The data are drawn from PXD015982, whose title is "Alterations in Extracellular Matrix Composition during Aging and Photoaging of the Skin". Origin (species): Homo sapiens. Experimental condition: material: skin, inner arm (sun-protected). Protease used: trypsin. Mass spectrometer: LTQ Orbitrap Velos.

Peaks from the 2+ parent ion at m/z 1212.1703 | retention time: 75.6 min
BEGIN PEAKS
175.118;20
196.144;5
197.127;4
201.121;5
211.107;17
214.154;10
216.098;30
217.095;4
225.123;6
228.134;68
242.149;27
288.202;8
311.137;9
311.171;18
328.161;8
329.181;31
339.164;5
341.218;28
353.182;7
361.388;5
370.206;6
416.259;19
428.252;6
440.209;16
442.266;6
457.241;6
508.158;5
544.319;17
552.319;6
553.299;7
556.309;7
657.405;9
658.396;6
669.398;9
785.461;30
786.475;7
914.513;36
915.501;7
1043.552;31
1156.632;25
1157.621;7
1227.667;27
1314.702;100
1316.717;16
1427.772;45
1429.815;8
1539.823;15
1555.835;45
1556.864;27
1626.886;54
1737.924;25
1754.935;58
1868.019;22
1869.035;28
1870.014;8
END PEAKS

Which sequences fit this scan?
1) VQLSQIQAQISALEEQLQQIR [0.99]

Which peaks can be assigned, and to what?
1314.70: y11; 228.13: b2; 1754.94: y15; 1626.89: y14; 1555.84: y13; 1427.77: y12; 914.51: y7; 329.18: internal QLS; 1043.55: y8; 785.46: y6; 216.10: internal SQ; 341.22: b3; 1869.04: y16 isotope; 242.15: internal QL; 1227.67: y10; 1737.92: y15-NH3; 1156.63: y9; 1868.02: y16; 175.12: y1; 416.26: y3; 311.17: internal QLS-H2O; 211.11: b2-NH3; 544.32: y4; 214.15: internal QL-CO; 657.41: y5; 669.40: b6; 288.20: y2; 328.16: internal QAQ; 556.31: b5; 442.27: internal LSQI; 457.24: internal QLSQ; 428.25: b4; 370.21: internal QIQ; 201.12: internal LS